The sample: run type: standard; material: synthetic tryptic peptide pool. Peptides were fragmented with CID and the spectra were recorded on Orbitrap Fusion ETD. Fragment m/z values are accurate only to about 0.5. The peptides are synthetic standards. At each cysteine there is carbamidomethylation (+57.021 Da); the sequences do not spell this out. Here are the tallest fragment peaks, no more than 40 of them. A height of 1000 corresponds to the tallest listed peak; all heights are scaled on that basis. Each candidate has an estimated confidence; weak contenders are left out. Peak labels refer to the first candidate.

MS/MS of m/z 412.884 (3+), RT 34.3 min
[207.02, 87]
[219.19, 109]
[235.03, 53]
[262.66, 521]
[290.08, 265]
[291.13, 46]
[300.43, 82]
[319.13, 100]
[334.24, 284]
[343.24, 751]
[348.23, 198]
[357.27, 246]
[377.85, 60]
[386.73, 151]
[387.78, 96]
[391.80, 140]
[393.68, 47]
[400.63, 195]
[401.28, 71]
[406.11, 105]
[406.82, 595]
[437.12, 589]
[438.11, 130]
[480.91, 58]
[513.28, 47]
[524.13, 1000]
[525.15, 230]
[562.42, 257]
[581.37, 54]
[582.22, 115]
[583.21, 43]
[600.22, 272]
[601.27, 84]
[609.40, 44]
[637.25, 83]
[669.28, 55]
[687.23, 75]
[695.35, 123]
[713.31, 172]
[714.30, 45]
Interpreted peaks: 219.19 is y3²⁺, 262.66 is y4²⁺, 290.08 is y2, 319.13 is y5²⁺, 348.23 is b6-H2O²⁺, 357.27 is b6²⁺, 391.80 is b7-H2O²⁺, 400.63 is b7²⁺, 406.82 is parent-H2O³⁺, 437.12 is y3, 438.11 is y3+i, 480.91 is y8²⁺, 513.28 is b4, 524.13 is y4, 525.15 is y4+i, 562.42 is y9²⁺, 582.22 is b5-H2O, 583.21 is b5-H2O+i, 600.22 is b5, 601.27 is b5+i, 637.25 is y5, 695.35 is b6-H2O, 713.31 is b6, 714.30 is b6+i
Sequence: LYHVSISFDR [high]
Modified residues: none
Elemental formula: C57H85N15O16
Calculated mass: 1235.6299 Da
Matched intensity: 73%
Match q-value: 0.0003
Observed mass: 1235.630 Da
Order not shown by the fragments: H3-V4, D9-R10